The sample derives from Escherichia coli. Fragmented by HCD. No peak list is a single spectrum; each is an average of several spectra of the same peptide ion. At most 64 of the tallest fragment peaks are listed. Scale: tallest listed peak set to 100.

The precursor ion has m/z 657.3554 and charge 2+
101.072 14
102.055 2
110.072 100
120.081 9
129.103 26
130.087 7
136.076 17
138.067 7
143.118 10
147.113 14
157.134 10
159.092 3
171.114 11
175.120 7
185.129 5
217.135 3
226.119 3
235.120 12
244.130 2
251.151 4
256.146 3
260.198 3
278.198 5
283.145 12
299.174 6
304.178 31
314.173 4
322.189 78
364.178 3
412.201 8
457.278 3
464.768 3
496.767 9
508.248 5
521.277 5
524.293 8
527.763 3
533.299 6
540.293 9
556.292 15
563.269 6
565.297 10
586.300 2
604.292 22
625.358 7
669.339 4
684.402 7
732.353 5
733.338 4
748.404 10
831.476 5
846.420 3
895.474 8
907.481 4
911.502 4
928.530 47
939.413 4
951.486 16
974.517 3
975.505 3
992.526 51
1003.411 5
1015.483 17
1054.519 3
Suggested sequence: ALHPFGGINM(ox)IK
Estimated confidence: 0.99
Alternatives: n/a
PTMs: oxidation on M10; Elemental formula: C60H96N16O15S; Explained intensity: 69%; Protein: PFL-like enzyme TdcE (tdcE, P42632); Organism: Escherichia coli; Residues the ladder does not order: A1-L2, G6-I8
Fragment annotation: immonium H 110.07, b3 322.19, y9 992.53, y9-64 928.53, b3-18 304.18, y1-18 129.10, y1 147.11, internal HP 235.12, internal GI 171.11, y10^2+ 565.30, a2 157.13, internal GI-28 143.12, y7 748.40, immonium F 120.08, y9^2+ 496.77, y8 895.47, y7-64 684.40, y1-17 130.09, parent-64^2+ 625.36, y10-64^2+ 533.30, y8-64 831.48, b2 185.13, y4 521.28, b9 907.48, internal LH 251.15, y9-17 975.51, y4-64 457.28, b10 1054.52, b10^2+ 527.76, y2 260.20, y9-64^2+ 464.77, internal PFGGIN 586.30